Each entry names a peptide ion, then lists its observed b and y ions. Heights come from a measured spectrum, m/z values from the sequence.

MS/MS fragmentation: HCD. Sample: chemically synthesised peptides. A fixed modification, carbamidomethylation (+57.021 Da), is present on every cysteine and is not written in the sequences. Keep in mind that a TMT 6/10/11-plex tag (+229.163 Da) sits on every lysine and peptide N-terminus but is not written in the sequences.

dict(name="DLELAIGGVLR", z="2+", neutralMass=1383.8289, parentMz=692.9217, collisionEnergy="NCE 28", ms2=[(175.119,100,"y1"),(345.197,91,"b1"),(458.281,34,"b2"),(501.314,18,"y5"),(587.324,69,"b3"),(685.436,60,"y7"),(700.408,41,"b4"),(771.445,81,"b5"),(798.520,33,"y8"),(884.529,41,"b6"),(927.562,27,"y9"),(998.572,38,"b8"),(1040.646,55,"y10"),(1097.640,50,"b9"),(1210.724,33,"b10")])

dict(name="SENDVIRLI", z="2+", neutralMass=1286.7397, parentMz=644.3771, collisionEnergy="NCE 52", ms2=[(132.102,2,"y1"),(245.186,4,"y2"),(317.202,14,"b1"),(401.287,7,"y3"),(446.245,19,"b2"),(514.371,2,"y4"),(560.288,16,"b3"),(613.440,9,"y5"),(675.315,100,"b4"),(774.383,9,"b5"),(887.467,2,"b6")])

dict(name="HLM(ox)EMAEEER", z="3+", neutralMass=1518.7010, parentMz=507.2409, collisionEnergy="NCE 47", ms2=[(175.119,29,"y1"),(184.118,9,"b1 2+"),(240.660,13,"b2 2+"),(304.162,23,"y2"),(314.178,17,"b3 2+"),(367.229,100,"b1"),(378.699,8,"b4 2+"),(433.204,9,"y3"),(480.313,32,"b2"),(562.247,7,"y4"),(627.349,3,"b3"),(633.284,17,"y5"),(756.391,1,"b4"),(764.324,5,"y6"),(893.367,2,"y7")])

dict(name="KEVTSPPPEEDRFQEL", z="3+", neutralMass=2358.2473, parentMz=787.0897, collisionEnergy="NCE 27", ms2=[(132.102,1,"y1"),(294.218,4,"b1 2+"),(358.739,27,"b2 2+"),(408.273,34,"b3 2+"),(458.797,35,"b4 2+"),(502.313,100,"b5 2+"),(550.839,19,"b6 2+"),(581.772,6,"y9 2+"),(587.428,2,"b1"),(599.366,8,"b7 2+"),(630.299,34,"y10 2+"),(678.825,78,"y11 2+"),(692.373,15,"y5"),(712.414,10,"b9 2+"),(716.471,3,"b2"),(722.341,4,"y12 2+"),(776.935,12,"b10 2+"),(807.400,10,"y6"),(815.539,5,"b3"),(834.448,11,"b11 2+"),(916.587,8,"b4"),(936.442,4,"y7"),(1003.619,25,"b5"),(1162.537,18,"y9"),(1259.590,21,"y10"),(1356.643,14,"y11"),(1443.675,4,"y12"),(1544.723,2,"y13")])

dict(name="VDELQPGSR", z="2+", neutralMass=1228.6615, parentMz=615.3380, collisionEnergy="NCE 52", ms2=[(175.119,55,"y1"),(262.151,9,"y2"),(319.172,4,"y3"),(329.239,23,"b1"),(416.225,42,"y4"),(444.266,100,"b2"),(544.284,3,"y5"),(573.308,94,"b3"),(657.368,10,"y6"),(686.392,15,"b4"),(786.410,11,"y7"),(814.451,4,"b5"),(901.437,3,"y8")])

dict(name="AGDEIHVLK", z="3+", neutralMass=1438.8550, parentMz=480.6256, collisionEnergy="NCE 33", ms2=[(301.207,1,"b1"),(363.247,28,"y4 2+"),(376.276,34,"y1"),(419.789,6,"y5 2+"),(426.724,73,"b6 2+"),(473.256,20,"b3"),(476.258,13,"b7 2+"),(484.311,2,"y6 2+"),(489.360,100,"y2"),(532.801,2,"b8 2+"),(588.428,58,"y3"),(602.298,54,"b4"),(715.382,70,"b5"),(725.487,7,"y4"),(852.441,3,"b6")])

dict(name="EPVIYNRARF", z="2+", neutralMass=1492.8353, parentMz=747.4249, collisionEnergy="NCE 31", ms2=[(322.187,1,"y2"),(359.213,32,"b1"),(393.224,2,"y3"),(549.326,1,"y4"),(551.316,2,"b7 2+"),(555.334,2,"b3"),(568.322,29,"y9 2+"),(586.835,1,"b8 2+"),(664.885,100,"b9 2+"),(831.481,1,"b5"),(1135.637,10,"y9"),(1172.662,1,"b8")])

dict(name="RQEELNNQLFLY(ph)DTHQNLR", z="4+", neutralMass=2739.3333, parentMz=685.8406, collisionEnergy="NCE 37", ms2=[(175.119,17,"y1"),(288.203,5,"y2"),(322.190,7,"b3 2+"),(334.185,23,"y5 2+"),(384.709,16,"y6 2+"),(386.271,1,"b1"),(386.711,18,"b4 2+"),(402.246,13,"y3"),(442.223,4,"y7 2+"),(443.253,8,"b5 2+"),(500.275,28,"b6 2+"),(530.305,32,"y4"),(557.296,37,"b7 2+"),(563.737,8,"y8 2+"),(620.280,9,"y9 2+"),(621.325,100,"b8 2+"),(643.372,4,"b3"),(667.363,19,"y5"),(677.867,53,"b9 2+"),(693.814,9,"y10 2+"),(751.402,27,"b10 2+"),(768.411,14,"y6"),(772.415,3,"b4"),(807.944,7,"b11 2+"),(883.438,15,"y7"),(929.459,2,"b12 2+"),(986.972,5,"b13 2+"),(999.542,2,"b6"),(1113.585,3,"b7"),(1126.468,12,"y8"),(1239.552,8,"y9"),(1386.620,5,"y10")])

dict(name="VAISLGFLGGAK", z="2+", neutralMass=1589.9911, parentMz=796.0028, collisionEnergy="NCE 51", ms2=[(329.239,100,"b1"),(376.276,14,"y1"),(400.276,88,"b2"),(447.313,5,"y2"),(504.334,5,"y3"),(513.360,23,"b3"),(561.356,9,"y4"),(600.392,17,"b4"),(674.440,3,"y5"),(713.476,3,"b5"),(770.497,6,"b6")])

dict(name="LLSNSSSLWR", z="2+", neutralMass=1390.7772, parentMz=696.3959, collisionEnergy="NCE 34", ms2=[(175.119,85,"y1"),(343.254,100,"b1"),(361.198,10,"y2"),(456.338,48,"b2"),(474.282,6,"y3"),(543.370,14,"b3"),(561.314,4,"y4"),(648.346,6,"y5"),(657.413,15,"b4"),(735.378,11,"y6"),(744.445,11,"b5"),(831.477,13,"b6"),(849.421,13,"y7"),(918.509,38,"b7"),(936.453,44,"y8"),(1031.593,40,"b8"),(1049.537,55,"y9"),(1217.673,11,"b9")])

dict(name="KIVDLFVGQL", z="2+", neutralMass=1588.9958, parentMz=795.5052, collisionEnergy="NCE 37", ms2=[(132.102,4,"y1"),(260.160,7,"y2"),(317.182,4,"y3"),(514.349,100,"b5 2+"),(587.428,13,"b1"),(587.884,74,"b6 2+"),(637.418,15,"b7 2+"),(665.929,9,"b8 2+"),(700.512,4,"b2"),(729.958,2,"b9 2+"),(799.581,4,"b3"),(914.608,24,"b4"),(1027.692,13,"b5"),(1174.760,11,"b6")])

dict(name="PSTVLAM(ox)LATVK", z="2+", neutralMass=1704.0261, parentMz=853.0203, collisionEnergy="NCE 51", ms2=[(327.223,3,"b1"),(376.276,59,"y1"),(414.255,50,"b2"),(475.344,33,"y2"),(515.303,100,"b3"),(576.392,15,"y3"),(614.371,74,"b4"),(647.429,11,"y4"),(727.455,50,"b5"),(760.513,7,"y5"),(798.492,35,"b6")])